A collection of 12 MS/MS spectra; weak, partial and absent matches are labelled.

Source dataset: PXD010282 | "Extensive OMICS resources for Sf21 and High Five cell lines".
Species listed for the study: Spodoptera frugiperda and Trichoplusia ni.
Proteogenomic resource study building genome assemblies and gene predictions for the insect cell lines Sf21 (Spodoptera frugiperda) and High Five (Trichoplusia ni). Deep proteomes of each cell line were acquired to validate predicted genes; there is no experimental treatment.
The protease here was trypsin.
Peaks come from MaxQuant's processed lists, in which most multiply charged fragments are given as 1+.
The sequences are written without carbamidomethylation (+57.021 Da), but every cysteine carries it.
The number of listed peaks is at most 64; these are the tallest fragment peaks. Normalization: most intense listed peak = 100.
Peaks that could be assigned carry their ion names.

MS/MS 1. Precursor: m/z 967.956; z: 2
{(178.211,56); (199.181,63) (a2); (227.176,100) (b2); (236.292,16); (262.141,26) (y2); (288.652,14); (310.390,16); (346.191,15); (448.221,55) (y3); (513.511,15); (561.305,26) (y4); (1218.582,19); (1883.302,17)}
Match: ILVEDM(ox)NDDEALLWDK, probability 0.90
Backbone bonds with an ion: 4 of 15; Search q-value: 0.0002

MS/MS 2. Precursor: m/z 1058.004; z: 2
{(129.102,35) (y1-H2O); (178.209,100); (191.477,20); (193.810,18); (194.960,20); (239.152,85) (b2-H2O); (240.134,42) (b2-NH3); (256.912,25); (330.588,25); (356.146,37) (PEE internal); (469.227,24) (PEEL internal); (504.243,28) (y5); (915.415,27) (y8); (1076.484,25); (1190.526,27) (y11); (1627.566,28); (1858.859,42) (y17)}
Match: QKPEELAEAGFFYTGQGDK, probability 0.60

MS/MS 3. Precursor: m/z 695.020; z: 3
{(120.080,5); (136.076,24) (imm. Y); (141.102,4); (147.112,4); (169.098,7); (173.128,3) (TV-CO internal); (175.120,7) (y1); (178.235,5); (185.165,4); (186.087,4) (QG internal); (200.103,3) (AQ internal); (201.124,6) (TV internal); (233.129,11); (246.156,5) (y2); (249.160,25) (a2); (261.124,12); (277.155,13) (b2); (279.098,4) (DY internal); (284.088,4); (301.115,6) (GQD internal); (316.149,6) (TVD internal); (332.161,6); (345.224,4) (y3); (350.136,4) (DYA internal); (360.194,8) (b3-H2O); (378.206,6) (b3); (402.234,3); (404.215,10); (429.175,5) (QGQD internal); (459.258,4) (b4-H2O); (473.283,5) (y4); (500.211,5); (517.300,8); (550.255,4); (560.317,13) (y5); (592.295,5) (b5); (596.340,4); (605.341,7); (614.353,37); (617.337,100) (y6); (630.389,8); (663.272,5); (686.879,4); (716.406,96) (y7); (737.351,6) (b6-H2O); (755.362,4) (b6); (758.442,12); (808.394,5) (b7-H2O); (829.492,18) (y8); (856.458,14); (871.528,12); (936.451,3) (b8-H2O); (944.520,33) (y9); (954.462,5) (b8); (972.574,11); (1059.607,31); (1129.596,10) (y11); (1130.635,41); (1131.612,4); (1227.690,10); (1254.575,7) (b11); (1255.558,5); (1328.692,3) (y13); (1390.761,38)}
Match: YITVDYAQGQDIVGSQVAR, probability 0.99
Backbone bonds with an ion: 14 of 18; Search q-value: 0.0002

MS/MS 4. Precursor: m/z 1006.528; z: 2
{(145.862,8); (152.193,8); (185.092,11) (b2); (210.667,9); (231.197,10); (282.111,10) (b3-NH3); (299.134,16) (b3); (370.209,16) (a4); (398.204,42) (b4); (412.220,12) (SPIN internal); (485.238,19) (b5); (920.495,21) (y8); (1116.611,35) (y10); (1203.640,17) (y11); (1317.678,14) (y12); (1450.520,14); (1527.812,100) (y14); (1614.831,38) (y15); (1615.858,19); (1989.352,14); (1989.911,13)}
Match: SPNVSPINSPVSLQNSLMK, probability 0.90
Backbone bonds with an ion: 8 of 18; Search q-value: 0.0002

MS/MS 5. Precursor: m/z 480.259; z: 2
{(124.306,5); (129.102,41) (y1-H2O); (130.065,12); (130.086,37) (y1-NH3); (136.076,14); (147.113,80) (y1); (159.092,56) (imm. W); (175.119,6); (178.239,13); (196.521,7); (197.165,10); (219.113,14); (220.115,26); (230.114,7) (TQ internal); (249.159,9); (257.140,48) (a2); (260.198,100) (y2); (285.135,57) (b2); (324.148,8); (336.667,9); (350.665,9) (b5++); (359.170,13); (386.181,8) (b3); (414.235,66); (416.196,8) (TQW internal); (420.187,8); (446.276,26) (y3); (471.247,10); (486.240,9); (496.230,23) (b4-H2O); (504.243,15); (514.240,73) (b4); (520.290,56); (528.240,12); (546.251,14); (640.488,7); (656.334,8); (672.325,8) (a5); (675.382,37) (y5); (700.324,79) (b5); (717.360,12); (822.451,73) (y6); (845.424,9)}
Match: HFTQWLK, probability 0.99
Backbone bonds with an ion: 6 of 6; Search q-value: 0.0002

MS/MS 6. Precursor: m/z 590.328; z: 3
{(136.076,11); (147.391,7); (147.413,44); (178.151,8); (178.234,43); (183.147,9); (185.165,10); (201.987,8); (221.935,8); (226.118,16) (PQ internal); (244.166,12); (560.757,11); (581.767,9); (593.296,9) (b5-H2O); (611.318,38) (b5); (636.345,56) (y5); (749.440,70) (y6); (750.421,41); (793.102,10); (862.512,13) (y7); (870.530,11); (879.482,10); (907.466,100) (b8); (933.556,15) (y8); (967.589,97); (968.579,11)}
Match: EERPVPQAILSQFVR, probability 0.90
Backbone bonds with an ion: 5 of 14; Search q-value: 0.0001

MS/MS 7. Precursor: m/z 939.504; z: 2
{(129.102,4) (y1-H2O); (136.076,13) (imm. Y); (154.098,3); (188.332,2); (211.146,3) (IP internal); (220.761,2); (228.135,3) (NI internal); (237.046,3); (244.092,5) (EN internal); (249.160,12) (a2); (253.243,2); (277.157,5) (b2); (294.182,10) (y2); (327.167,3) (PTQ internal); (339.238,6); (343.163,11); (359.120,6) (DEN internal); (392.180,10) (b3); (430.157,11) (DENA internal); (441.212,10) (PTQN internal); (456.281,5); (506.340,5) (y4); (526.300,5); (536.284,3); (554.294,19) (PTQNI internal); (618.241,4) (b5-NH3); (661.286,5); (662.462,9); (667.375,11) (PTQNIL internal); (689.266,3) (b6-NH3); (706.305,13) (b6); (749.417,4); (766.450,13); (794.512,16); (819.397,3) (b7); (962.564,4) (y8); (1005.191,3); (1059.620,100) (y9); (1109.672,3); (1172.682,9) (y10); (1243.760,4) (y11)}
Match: YLDENAIPTQNILVFK, probability 0.99
Backbone bonds with an ion: 8 of 15; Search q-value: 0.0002

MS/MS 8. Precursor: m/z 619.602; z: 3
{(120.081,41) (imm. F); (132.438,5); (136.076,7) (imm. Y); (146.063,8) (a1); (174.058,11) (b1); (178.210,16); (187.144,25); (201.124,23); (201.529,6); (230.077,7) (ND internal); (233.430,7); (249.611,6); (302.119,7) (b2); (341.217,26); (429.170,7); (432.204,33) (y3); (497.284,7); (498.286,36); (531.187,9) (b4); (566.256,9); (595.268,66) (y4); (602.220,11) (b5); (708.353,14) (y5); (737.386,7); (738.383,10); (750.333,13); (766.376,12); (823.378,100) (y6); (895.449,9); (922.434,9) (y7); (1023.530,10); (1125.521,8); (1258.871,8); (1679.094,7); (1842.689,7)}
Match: (ac)-MQNDAGEFVDLYCPR, probability 0.99
Backbone bonds with an ion: 9 of 14; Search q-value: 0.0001

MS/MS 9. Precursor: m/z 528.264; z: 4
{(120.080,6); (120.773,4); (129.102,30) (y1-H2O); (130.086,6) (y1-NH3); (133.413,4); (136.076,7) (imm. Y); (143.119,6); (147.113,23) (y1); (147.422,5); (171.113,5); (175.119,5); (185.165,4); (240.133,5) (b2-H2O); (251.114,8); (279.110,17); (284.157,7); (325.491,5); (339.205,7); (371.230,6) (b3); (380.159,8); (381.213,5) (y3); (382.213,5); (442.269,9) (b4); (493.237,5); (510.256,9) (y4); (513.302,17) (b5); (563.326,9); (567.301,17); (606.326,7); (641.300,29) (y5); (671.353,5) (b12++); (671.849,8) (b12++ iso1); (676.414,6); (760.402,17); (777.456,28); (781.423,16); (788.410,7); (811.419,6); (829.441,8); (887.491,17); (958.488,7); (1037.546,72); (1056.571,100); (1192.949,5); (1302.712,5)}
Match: KELAAEEEKLEAQMEYAK, probability 0.90
Backbone bonds with an ion: 8 of 17; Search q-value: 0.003

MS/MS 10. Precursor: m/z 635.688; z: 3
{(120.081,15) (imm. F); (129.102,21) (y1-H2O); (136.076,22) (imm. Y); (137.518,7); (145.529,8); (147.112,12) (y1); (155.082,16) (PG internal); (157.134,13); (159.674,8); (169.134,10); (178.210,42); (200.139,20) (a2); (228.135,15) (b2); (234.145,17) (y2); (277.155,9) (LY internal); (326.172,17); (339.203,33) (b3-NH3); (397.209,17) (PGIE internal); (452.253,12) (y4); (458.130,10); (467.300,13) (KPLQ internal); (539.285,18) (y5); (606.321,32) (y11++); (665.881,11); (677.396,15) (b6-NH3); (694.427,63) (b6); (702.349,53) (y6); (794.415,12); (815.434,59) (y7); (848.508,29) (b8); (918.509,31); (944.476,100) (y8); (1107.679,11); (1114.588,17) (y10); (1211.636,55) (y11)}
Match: NLKPLQPGIELYSAFSK, probability 0.99
Backbone bonds with an ion: 11 of 16; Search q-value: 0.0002

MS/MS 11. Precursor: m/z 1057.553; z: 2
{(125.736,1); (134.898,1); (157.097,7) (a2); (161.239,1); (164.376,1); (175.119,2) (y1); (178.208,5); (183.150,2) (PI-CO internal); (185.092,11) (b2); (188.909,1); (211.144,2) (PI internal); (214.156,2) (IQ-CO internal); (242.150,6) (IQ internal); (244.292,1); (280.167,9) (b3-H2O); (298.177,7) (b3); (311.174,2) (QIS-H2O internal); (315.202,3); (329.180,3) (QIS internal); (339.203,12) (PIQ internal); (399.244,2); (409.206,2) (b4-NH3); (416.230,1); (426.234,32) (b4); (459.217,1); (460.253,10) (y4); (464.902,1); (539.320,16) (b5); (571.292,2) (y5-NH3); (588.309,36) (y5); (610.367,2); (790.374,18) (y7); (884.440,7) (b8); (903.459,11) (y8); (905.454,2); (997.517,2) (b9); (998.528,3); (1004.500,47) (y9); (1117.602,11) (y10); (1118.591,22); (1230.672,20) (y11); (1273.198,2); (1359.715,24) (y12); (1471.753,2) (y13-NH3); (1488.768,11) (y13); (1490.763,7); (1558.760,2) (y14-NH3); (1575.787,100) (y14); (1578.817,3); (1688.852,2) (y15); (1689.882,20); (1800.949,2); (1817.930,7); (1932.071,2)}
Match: SPIQISEELITLSDQPTSR, probability 0.99
Backbone bonds with an ion: 14 of 18; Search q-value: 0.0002

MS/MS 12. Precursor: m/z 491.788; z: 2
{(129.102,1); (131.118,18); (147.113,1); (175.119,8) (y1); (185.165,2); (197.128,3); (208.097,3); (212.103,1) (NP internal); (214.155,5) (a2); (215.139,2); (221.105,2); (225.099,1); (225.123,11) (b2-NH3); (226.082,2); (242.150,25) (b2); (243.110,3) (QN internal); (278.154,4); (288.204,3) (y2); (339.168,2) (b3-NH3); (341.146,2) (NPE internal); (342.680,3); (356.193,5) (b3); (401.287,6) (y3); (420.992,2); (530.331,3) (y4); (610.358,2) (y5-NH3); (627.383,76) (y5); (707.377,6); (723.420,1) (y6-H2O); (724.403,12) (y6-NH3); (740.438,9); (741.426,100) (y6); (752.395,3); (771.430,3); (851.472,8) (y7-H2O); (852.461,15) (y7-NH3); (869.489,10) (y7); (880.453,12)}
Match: LQNPEILR, probability 0.99
Backbone bonds with an ion: 7 of 7; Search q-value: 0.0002